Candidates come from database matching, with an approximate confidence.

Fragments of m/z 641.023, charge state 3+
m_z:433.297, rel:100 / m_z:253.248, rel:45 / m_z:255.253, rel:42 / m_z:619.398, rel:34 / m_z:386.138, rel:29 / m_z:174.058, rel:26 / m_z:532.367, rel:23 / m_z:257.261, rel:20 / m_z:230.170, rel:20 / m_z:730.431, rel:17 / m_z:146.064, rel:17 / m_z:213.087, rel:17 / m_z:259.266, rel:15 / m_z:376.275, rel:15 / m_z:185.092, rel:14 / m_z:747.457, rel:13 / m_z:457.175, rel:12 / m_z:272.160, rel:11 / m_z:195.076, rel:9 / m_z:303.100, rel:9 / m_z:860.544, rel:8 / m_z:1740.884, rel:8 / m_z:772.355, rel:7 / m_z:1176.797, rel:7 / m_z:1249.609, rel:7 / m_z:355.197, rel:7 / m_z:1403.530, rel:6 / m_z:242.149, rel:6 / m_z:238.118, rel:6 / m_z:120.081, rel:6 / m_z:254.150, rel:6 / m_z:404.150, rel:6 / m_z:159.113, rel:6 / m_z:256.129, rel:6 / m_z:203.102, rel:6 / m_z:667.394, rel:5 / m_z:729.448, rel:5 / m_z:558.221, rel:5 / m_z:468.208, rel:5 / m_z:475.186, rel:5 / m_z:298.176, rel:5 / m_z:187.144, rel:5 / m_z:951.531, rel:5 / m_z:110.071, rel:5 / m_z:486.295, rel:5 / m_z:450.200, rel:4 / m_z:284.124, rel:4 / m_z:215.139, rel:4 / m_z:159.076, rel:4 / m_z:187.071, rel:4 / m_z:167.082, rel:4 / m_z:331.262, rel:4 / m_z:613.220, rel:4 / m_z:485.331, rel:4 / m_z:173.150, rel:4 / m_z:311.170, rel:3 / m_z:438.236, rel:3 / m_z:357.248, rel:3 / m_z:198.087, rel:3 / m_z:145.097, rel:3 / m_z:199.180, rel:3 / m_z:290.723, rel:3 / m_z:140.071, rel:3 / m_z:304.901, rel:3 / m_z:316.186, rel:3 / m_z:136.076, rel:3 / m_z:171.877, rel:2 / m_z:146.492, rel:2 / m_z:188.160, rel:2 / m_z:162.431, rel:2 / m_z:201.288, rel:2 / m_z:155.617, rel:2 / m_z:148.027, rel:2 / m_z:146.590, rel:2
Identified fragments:
ion	m/z
a(1)+	146.064
int(TG)	159.076
b(1)+	174.058
int(TT-H2O)	185.092
int(TL-CO)	187.144
int(TT)	203.102
int(TL)	215.139
tag ion	230.170
int(LQ)	242.149
int(LTG-H2O)	254.150
int(LTG)	272.160
int(TTL-H2O)	298.176
b(2)+	303.100
int(TTL)	316.186
y(1)+	376.275
b(3)-H2O+	386.138
b(3)+	404.150
y(2)+	433.297
b(4)-H2O+	457.175
b(4)+	475.186
y(3)+	532.367
b(5)-H2O+	558.221
y(4)+	619.398
y(5)-H2O+	729.448
y(5)-NH3+	730.431
y(5)+	747.457
b(7)-H2O+	772.355
y(6)+	860.544
Assignment: [Acetyl]-METATTLTGLLQSVGK[TMT6plex] (0.99)
Mods: acetylation on the N-terminus and a TMT 6/10/11-plex tag on K16 | Molecular formula: C80[13C]4H146N19[15N]O28S | Share of listed intensity explained: 57% | Bonds covered: 10 of 15 | Protein: Oxalate--CoA ligase (KIW84_012863, A0A9D5GWX9) | Protein's organism: Pisum sativum | Residues whose order the peaks leave open: T5-L10

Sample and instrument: Sample source (organism): Lathyrus oleraceus subsp. oleraceus. Recorded for this sample: material: seed protein isolate. The peptides come from proteins digested with trypsin. The instrument used was Q Exactive.